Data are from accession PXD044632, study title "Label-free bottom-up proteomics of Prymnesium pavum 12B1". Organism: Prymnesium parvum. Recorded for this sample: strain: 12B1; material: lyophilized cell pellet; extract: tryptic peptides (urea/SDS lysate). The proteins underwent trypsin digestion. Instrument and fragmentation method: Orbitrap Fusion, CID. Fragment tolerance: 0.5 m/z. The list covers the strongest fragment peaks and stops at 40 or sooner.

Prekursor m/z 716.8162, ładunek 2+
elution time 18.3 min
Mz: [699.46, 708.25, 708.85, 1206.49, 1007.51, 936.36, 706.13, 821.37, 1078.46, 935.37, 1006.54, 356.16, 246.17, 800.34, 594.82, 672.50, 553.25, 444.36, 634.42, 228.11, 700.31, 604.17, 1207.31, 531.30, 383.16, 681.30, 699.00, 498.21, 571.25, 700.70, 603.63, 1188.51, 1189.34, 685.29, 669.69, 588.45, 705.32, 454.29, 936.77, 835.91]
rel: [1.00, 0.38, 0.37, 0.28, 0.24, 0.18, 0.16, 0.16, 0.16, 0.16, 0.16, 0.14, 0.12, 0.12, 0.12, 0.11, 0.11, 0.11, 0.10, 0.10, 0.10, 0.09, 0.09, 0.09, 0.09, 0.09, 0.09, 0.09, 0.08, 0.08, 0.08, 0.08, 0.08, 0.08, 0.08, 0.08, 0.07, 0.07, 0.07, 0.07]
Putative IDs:
1) VQQAADDATDGDAR (0.99)
Mods: none
Molecular formula: C55H89N19O26
Precursor error: -3.3 ppm
Intensity explained: 24%
Cleavages seen: 7 of 13
Protein: Uncharacterized protein (AB1Y20_023384, A0AB34JG88)
Neutral mass: 1431.618 Da
Ion assignments:
mz,ion
246.17,y(2) +AR
634.42,y(6)
705.32,y(7) +A
935.37,y(9) +DD
1006.54,y(10) +A
228.11,b(2) +VQ
356.16,b(3) +Q
498.21,b(5) +AA
1188.51,y(12)-NH3
708.25,p-H2O^2